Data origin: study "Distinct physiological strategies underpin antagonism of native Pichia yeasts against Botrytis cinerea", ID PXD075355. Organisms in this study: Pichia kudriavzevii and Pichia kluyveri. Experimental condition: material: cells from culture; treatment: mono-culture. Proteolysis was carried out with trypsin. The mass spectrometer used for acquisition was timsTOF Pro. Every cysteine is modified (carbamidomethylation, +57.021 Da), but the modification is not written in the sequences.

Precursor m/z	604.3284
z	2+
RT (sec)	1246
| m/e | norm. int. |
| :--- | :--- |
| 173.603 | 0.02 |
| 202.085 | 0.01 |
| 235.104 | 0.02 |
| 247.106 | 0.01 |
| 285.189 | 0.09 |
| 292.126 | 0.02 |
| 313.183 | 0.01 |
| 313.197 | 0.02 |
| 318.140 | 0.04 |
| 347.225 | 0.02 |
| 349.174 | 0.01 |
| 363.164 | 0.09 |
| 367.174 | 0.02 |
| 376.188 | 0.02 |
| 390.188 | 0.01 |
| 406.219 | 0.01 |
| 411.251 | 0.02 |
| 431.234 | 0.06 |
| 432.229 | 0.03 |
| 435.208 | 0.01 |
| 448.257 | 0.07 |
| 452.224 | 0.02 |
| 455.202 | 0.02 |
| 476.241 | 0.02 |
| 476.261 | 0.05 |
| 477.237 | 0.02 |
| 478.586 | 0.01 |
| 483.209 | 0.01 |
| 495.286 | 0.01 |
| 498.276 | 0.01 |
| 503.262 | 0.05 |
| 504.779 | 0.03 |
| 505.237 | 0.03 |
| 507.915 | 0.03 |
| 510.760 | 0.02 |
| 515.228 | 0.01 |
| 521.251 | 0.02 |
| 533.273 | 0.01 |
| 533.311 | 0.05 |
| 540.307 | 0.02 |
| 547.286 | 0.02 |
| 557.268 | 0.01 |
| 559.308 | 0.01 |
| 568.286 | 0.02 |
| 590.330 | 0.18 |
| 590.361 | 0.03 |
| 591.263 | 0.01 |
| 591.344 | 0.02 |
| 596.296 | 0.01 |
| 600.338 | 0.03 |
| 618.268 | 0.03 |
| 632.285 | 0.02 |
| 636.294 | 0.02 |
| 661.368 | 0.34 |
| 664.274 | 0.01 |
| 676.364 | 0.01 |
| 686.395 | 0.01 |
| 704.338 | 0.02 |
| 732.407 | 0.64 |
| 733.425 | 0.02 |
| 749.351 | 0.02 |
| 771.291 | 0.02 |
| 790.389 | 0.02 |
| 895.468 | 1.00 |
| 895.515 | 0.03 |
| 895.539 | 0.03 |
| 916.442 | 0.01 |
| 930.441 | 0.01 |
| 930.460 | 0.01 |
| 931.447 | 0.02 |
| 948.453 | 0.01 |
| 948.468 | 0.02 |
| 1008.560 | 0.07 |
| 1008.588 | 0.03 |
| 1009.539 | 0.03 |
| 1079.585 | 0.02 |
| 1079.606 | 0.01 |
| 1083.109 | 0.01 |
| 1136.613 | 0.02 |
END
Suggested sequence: AGAIYAAGWSIK (0.99)
Elemental formula: C57H86N14O15; Mass error: +2.1 ppm; Matched intensity: 67%; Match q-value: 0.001; Order not fixed by the main ion series: I11-K12
Peak identities: b4 313.183, y3 347.225, YAAG internal 363.164, a5 448.257, b5 476.241, y9 2+ 504.779, y4 533.311, y10 2+ 540.307, b6 547.286, y5 590.330, y6 661.368, y7 732.407, y8 895.468, b10-H2O 930.441, b10 948.453, y9 1008.560, y10 1079.585, y11 1136.613